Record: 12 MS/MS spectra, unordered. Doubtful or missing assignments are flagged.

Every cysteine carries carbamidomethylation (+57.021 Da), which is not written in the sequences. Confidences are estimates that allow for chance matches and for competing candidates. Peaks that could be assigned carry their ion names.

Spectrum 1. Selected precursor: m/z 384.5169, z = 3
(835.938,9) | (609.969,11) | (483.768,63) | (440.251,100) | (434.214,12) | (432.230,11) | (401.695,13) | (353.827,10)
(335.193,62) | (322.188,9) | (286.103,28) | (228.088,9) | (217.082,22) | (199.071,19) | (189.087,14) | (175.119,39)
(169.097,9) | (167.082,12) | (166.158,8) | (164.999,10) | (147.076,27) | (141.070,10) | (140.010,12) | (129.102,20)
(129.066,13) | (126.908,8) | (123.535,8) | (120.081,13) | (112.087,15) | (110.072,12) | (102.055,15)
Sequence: unknown

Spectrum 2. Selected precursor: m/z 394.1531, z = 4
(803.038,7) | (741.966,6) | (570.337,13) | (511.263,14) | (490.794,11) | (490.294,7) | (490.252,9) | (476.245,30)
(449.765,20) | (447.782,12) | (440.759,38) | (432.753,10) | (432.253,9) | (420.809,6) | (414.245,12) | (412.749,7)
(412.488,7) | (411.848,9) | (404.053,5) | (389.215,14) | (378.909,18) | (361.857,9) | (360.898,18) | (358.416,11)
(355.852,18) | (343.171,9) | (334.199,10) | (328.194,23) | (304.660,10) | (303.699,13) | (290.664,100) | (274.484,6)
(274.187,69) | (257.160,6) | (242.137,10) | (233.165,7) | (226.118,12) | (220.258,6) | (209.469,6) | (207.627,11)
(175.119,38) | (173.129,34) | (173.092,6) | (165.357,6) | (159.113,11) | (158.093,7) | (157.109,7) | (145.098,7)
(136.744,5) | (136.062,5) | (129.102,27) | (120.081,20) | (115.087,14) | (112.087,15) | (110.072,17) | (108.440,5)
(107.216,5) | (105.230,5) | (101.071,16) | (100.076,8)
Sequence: not identified

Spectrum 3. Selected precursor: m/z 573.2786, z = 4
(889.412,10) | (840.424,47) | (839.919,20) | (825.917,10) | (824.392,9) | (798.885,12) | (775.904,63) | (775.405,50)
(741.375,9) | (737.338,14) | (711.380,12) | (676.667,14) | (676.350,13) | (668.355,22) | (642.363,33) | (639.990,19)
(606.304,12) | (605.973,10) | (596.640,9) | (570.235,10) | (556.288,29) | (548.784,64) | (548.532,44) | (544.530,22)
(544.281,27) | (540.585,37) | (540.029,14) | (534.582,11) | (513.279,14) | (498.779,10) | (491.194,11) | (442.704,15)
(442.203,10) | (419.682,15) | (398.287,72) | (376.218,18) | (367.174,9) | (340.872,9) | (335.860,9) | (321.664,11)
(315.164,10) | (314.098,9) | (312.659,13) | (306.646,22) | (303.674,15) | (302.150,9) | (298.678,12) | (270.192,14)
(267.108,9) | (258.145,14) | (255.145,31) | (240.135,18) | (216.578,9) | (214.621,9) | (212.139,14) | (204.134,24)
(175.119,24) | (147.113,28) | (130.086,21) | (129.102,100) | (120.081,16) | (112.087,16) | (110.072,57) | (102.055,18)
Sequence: none found

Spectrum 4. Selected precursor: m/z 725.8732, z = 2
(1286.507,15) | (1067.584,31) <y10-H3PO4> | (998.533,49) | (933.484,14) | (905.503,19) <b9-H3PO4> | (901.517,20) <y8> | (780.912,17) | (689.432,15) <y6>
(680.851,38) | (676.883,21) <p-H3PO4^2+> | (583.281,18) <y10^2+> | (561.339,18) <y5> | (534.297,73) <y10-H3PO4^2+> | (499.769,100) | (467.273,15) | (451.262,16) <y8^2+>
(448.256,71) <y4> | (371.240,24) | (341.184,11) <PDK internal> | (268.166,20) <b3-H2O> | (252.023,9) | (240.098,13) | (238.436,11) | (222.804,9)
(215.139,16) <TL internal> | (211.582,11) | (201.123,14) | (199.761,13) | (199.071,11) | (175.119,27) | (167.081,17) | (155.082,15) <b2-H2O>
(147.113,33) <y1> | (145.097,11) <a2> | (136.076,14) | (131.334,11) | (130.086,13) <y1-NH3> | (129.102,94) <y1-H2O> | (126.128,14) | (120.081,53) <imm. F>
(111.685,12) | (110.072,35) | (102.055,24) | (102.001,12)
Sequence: ATLPS[+79.9663]PDKLPGFK
Confidence in the match: confident, 99%

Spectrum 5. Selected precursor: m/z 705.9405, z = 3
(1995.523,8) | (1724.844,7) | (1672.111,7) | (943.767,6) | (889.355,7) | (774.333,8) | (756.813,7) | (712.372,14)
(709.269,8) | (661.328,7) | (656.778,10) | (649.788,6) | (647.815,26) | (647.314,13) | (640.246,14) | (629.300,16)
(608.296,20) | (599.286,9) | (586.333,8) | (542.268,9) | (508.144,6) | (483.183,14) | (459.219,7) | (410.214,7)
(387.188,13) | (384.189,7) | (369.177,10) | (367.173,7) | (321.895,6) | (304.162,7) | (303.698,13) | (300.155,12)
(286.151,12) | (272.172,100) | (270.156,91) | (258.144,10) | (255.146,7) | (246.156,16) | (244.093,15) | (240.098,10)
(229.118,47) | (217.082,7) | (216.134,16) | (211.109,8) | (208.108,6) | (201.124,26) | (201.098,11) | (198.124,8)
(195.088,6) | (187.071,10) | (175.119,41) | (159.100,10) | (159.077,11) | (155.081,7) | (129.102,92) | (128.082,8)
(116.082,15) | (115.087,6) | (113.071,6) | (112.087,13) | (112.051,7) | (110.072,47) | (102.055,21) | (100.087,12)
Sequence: unassigned

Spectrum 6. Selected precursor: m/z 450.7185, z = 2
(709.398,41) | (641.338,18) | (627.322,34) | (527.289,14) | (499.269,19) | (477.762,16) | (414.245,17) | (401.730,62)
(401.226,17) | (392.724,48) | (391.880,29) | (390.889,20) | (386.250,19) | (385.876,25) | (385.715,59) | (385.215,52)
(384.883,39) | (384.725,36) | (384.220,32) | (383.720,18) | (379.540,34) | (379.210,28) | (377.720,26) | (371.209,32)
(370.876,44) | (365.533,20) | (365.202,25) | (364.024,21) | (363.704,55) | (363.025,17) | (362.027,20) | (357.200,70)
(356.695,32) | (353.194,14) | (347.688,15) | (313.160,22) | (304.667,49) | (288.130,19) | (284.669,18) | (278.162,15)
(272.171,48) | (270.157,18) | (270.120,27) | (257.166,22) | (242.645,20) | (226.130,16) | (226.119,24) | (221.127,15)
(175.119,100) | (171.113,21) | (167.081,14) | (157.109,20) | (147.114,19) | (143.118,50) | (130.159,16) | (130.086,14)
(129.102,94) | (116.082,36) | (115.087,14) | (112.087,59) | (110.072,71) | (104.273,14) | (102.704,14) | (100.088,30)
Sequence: unknown

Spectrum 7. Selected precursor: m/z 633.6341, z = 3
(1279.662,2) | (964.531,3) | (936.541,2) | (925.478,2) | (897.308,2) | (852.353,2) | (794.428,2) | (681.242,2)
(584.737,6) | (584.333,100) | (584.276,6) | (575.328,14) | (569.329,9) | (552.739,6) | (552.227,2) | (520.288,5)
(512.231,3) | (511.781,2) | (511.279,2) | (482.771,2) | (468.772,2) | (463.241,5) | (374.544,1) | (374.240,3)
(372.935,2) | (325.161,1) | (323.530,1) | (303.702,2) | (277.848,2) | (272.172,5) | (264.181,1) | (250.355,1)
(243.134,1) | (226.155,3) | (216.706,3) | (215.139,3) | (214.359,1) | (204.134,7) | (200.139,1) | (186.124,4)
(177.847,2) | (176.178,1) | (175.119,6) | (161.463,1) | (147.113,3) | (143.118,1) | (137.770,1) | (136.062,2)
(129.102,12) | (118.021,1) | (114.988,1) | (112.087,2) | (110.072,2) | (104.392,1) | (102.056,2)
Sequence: unidentified

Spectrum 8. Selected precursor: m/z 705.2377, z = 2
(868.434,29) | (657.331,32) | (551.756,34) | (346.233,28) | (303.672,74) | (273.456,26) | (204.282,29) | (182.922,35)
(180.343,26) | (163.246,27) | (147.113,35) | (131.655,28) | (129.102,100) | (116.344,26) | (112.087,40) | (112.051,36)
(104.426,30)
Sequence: no confident match

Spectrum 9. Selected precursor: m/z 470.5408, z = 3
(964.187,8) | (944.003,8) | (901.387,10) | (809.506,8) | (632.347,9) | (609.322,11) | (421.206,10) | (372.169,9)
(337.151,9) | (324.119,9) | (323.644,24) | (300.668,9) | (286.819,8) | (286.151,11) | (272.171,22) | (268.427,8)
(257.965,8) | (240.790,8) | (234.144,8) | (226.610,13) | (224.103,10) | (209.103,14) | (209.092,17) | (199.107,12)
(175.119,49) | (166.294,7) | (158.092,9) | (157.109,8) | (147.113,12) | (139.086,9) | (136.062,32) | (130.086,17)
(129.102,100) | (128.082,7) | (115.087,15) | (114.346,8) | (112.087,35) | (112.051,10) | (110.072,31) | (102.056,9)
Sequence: not identified

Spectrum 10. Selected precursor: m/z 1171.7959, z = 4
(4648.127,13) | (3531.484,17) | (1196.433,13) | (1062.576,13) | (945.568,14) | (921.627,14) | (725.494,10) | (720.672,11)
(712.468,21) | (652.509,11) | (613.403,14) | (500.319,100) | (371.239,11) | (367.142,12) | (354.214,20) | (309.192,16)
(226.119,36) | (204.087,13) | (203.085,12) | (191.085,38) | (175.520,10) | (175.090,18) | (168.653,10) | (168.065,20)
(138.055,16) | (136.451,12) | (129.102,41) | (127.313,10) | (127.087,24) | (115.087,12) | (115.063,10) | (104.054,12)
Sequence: unassigned

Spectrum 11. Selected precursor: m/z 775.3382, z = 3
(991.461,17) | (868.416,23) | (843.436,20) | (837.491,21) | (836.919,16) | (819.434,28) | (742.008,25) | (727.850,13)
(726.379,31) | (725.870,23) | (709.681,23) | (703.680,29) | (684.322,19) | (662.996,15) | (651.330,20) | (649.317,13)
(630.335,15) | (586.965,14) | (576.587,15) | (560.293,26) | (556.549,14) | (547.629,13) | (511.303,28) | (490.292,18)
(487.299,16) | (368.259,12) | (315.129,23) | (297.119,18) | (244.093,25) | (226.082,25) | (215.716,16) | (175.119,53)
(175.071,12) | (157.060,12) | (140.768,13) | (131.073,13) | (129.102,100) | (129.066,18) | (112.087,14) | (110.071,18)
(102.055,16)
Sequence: no reliable match

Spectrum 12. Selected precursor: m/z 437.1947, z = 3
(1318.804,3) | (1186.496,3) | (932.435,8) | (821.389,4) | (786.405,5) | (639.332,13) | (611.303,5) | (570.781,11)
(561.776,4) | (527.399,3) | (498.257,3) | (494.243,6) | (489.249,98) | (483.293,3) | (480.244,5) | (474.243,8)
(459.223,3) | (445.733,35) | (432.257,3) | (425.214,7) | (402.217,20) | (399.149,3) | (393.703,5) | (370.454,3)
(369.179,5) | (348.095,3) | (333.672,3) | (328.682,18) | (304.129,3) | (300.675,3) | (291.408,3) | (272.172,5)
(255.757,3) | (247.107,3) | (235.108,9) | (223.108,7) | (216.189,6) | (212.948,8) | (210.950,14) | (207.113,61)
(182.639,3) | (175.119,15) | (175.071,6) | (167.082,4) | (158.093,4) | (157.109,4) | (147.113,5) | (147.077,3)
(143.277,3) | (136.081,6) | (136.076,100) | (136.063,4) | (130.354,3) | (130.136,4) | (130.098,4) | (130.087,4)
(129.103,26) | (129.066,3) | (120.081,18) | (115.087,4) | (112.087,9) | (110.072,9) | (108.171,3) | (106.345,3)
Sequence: unknown

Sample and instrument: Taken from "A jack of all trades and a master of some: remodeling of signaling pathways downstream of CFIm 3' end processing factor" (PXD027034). Taxonomy: Homo sapiens. Urea lysis, reduction and alkylation, Lys-C/trypsin digestion, C18 desalting, TMT 6-plex labelling, IMAC phosphopeptide enrichment; nano-LC C18 90 min gradient, Q Exactive HF, top-10 data-dependent acquisition. The data come from Q Exactive HF.